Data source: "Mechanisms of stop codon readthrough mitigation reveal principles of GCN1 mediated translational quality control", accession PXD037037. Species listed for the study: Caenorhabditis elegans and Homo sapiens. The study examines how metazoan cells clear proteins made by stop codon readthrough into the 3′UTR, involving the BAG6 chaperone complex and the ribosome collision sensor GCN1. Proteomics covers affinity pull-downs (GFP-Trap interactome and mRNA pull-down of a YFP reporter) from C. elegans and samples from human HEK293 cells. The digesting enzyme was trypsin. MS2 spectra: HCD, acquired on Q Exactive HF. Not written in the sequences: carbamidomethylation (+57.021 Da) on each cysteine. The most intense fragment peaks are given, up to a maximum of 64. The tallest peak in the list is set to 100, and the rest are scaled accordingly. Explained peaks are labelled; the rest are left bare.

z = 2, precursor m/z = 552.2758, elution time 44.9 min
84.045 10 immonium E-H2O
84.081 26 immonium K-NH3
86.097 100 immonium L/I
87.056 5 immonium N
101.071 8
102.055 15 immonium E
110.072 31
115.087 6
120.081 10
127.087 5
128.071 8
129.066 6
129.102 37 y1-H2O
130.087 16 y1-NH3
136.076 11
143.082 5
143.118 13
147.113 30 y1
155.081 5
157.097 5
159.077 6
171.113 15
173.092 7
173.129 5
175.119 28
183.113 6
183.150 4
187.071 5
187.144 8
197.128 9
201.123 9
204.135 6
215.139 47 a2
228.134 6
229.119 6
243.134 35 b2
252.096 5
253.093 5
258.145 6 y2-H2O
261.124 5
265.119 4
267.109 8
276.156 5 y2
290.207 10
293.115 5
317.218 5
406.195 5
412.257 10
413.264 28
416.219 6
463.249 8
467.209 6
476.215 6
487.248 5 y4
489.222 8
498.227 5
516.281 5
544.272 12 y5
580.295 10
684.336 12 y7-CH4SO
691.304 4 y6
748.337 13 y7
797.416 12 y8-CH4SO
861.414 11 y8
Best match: IEIGM(+15.99)GPNEK
Confidence: confident, 99%
Modifications: oxidation on M5 | Molecular formula: C46H78N12O17S | Precursor mass error: +3.8 ppm | Share of listed intensity explained: 52% | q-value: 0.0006 | Source protein: formate--tetrahydrofolate ligase (CELE_K07E3.4, Q21284) | Species: Caenorhabditis elegans | Measured neutral mass: 1102.537 Da | Order taken from the database: I1-E2, P7-N8